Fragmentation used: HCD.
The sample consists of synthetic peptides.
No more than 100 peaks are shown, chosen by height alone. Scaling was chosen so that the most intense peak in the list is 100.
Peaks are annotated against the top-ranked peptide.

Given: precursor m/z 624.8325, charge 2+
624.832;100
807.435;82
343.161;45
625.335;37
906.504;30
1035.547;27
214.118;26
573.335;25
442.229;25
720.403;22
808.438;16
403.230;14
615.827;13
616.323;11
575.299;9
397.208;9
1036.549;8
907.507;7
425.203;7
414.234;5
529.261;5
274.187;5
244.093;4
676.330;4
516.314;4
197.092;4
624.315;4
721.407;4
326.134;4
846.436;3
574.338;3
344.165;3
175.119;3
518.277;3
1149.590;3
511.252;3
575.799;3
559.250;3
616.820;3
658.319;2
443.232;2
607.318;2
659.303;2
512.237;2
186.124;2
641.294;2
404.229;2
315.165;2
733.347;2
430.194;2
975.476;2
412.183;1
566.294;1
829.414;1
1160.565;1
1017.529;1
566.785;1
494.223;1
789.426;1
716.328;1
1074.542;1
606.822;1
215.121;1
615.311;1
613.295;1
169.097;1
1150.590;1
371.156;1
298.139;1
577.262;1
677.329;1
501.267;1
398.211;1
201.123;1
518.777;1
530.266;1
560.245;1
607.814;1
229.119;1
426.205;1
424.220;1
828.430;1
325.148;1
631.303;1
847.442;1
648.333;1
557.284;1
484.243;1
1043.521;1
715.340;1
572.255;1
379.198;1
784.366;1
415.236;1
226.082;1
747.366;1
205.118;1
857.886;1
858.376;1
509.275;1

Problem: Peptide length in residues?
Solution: 11 residues.

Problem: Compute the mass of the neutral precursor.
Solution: Computed: 1247.650 Da. Method: (m/z − 1.00728) × 2.

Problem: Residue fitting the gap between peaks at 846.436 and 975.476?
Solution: The gap comes to 129.040. The residue that fits is glutamate (E), residue mass 129.043.

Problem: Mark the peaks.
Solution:
* 624.832 = parent 2+
* 807.435 = y7
* 343.161 = b3
* 625.335 = parent 2+ isotope
* 906.504 = y8
* 1035.547 = y9
* 214.118 = b2
* 573.335 = y5
* 442.229 = b4
* 720.403 = y6
* 808.438 = y7 isotope
* 403.230 = y3
* 615.827 = parent-H2O 2+
* 616.323 = parent-H2O 2+ isotope
* 575.299 = y10 2+
* 1036.549 = y9 isotope
* 907.507 = y8 isotope
* 425.203 = b4-NH3
* 414.234 = a4
* 529.261 = b5
* 274.187 = y2
* 244.093 = internal-NE
* 676.330 = b6
* 516.314 = y4
* 197.092 = b2-NH3
* 721.407 = y6 isotope
* 326.134 = b3-NH3
* 846.436 = b8
* 574.338 = y5 isotope
* 344.165 = b3 isotope
* 175.119 = y1
* 518.277 = y9 2+
* 1149.590 = y10
* 511.252 = b5-H2O
* 575.799 = y10 2+ isotope
* 616.820 = parent-H2O 2+ 2nd isotope
* 658.319 = b6-H2O
* 443.232 = b4 isotope
* 659.303 = b6-NH3
* 512.237 = b5-NH3
* 186.124 = a2
* 315.165 = a3
* 733.347 = b7
* 430.194 = internal-NEVS
* 975.476 = b9
* 566.294 = y10-H2O 2+
* 829.414 = b8-NH3
* 1017.529 = y9-H2O
* 566.785 = y10-NH3 2+
* 789.426 = y7-H2O
* 716.328 = b7-NH3
* 1074.542 = b10
* 215.121 = b2 isotope
* 1150.590 = y10 isotope
* 677.329 = b6 isotope
* 501.267 = a5
* 201.123 = internal-EV-CO
* 518.777 = y9 2+ isotope
* 530.266 = b5 isotope
* 229.119 = internal-EV
* 426.205 = b4-NH3 isotope
* 424.220 = b4-H2O
* 828.430 = b8-H2O
* 325.148 = b3-H2O
* 847.442 = b8 isotope
* 648.333 = a6
* 715.340 = b7-H2O
* 415.236 = a4 isotope
* 226.082 = internal-NE-H2O
* 509.275 = y9-H2O 2+

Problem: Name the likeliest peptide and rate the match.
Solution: VNEVSFGIEVR
Estimated probability: 99%

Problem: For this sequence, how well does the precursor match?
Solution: Theoretical m/z 624.8328; mass error -0.4 ppm.

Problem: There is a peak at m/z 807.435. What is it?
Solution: The signal at m/z 807.435 corresponds to y7, namely the last 7 residues (SFGIEVR), charge 1+.

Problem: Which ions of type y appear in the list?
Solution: y1, y2, y3, y4, y5, y6, y7, y8, y9 and y10.